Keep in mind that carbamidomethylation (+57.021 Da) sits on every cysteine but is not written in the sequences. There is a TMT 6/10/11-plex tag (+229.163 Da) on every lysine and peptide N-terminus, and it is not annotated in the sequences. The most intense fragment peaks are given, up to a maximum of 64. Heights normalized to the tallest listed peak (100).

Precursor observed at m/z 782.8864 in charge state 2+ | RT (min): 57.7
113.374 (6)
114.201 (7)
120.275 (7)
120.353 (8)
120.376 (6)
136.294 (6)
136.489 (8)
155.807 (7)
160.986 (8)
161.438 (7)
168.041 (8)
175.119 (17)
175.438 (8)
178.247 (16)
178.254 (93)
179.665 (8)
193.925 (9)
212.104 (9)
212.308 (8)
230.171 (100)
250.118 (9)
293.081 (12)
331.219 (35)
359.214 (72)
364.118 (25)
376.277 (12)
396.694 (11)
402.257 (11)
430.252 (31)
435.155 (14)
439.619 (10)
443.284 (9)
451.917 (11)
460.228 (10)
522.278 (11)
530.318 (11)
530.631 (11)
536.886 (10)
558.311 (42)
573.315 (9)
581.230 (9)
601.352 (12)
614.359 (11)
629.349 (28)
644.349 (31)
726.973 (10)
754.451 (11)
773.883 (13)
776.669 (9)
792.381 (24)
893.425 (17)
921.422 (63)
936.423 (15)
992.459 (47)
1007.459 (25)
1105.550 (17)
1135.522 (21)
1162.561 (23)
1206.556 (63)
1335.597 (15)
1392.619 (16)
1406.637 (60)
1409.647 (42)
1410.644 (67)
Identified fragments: y(1) (175.12); y(4) (460.23); y(5) (573.32); y(6) (644.35); y(8) (936.42); y(9) (1007.46); y(10) (1135.52); y(11) (1206.56); b(1) (359.21); b(2) (430.25); b(3) (558.31); b(4) (629.35); b(5) (792.38); b(6) (921.42); b(7) (992.46); b(8) (1105.55); b(9) (1162.56); a(1) (331.22); a(2) (402.26); a(3) (530.32); a(4) (601.35); a(6) (893.43); parent-H2O++ (773.88); int. M[+31.9898]E (293.08); int. AM[+31.9898]E (364.12); int. AM[+31.9898]EA (435.16); whole tag (230.17)
Rank 1: EAQAM[+31.9898]EALGNNR
Conf.: 0.90
Elemental formula: C59[13C]4H106N19[15N]O24S
Precursor mass error: +4.4 ppm
Explained intensity: 58%
Bond coverage: 10 of 11
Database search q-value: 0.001
Source protein: Phage shock protein A, PspA (Dhaf_3317, B8G2I5)
Protein's organism: Desulfitobacterium hafniense

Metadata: The sample analysed here came from Desulfitobacterium hafniense DCB-2. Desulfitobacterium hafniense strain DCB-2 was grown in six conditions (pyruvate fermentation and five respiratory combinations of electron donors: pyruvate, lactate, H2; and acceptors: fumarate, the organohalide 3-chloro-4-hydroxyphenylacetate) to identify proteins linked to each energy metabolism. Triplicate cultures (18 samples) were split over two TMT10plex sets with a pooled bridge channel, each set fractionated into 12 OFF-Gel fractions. The sample: strain: DCB-2; material: cells; extract: OFF-Gel peptide fraction; fraction: 02. Proteins were subjected to digestion with trypsin. MS2 spectra: HCD, acquired on Orbitrap Fusion Lumos.